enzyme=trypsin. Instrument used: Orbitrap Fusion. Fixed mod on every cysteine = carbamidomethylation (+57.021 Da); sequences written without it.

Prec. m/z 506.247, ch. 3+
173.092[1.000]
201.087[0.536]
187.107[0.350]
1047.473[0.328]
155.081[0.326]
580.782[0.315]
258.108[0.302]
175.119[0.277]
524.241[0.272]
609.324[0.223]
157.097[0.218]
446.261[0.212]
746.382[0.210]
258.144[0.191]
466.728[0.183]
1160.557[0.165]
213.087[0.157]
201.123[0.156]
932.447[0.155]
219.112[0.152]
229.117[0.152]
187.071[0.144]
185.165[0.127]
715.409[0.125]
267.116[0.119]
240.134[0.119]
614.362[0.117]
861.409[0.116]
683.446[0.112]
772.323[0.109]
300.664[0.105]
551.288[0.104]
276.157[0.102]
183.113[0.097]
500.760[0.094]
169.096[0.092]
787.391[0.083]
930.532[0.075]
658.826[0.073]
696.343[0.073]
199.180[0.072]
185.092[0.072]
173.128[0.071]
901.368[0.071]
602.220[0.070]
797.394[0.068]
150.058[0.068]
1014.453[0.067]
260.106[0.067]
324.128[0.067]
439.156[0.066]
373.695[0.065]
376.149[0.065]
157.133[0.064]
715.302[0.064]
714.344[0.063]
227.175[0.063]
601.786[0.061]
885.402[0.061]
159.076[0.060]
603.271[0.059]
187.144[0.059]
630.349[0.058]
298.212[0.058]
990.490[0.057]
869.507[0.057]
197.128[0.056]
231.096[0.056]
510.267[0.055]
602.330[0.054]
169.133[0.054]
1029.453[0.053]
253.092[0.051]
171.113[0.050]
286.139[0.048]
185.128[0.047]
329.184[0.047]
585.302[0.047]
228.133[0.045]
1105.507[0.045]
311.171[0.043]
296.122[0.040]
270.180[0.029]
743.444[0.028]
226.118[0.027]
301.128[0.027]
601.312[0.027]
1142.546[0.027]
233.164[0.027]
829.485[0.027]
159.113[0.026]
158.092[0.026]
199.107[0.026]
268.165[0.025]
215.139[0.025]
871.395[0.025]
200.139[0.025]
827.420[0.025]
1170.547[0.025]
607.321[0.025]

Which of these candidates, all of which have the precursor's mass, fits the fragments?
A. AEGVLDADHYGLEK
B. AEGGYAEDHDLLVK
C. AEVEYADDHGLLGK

Answer: A (AEGVLDADHYGLEK). Number of matched b and y ions: 15 for A, 3 for B and 3 for C.

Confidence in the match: secure, 99%
Ion assignments: [(173.092, "a2"), (201.087, "b2"), (1047.473, "y9"), (580.782, "y10^2"), (258.108, "b3"), (524.241, "y9^2"), (609.324, "y5"), (157.097, "int GV"), (446.261, "y4"), (746.382, "y6"), (258.144, "y2-H2O"), (466.728, "y8^2"), (1160.557, "y10"), (201.123, "int LD-CO"), (932.447, "y8"), (229.117, "int LD"), (187.071, "int EG"), (861.409, "y7"), (276.157, "y2"), (658.826, "y12^2"), (324.128, "int ADH"), (439.156, "int DADH"), (373.695, "y6^2"), (714.344, "y13-H2O^2"), (159.076, "int EG-CO"), (253.092, "int DH"), (171.113, "int GL"), (286.139, "int EGV"), (270.180, "int GVL"), (301.128, "int HY"), (1142.546, "y10-H2O")]